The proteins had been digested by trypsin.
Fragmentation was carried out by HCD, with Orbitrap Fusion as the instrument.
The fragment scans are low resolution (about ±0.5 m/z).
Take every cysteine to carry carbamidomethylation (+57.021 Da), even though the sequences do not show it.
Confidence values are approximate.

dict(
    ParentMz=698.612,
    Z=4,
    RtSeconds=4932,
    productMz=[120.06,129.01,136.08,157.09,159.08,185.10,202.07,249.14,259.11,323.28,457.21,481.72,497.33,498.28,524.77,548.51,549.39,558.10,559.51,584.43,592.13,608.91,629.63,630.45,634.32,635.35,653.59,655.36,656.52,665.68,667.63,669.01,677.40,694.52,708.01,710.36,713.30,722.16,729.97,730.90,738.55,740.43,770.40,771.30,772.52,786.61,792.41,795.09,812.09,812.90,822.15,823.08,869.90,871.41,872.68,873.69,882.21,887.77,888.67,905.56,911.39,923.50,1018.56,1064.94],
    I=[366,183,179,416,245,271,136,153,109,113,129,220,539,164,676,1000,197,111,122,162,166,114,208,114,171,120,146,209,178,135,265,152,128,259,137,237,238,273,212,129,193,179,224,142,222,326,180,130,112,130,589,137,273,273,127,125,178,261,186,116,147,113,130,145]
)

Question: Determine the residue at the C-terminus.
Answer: Lysine, written K.

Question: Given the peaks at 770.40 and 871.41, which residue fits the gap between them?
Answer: A gap of 101.01 fits threonine (T), residue mass 101.05.

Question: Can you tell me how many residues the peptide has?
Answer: It has 25 residues.

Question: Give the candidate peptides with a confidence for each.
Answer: ALELHDRLFPLHEAMFTDASPGPVK [99%]

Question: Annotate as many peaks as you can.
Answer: {"b9^2 or b14^3": 548.51, "b13^3": 524.77, "b14^2": 822.15, "y5": 497.33, "a2": 157.09, "F immonium": 120.06, "b13^2": 786.61, "y9": 871.41, "b12^2": 722.16, "b2": 185.10, "b15^2": 887.77, "y8": 770.40, "y7": 655.36, "y5 13C": 498.28, "y6": 584.43, "y5^2": 249.14, "y8 13C": 771.30, "b14-H2O^2": 812.90, "y10": 1018.56}

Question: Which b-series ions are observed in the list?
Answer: b2, b12, b13, b14 and b15.

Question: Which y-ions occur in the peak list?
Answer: y5, y6, y7, y8, y9 and y10.

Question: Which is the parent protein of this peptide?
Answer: 4-hydroxy-tetrahydrodipicolinate synthase (dapA, A0ABU5LL65, Sphingomonas sanguinis), residues 236 to 260.

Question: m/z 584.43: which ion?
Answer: m/z 584.43 corresponds to y6, i.e. the last 6 residues (SPGPVK), charge 1+.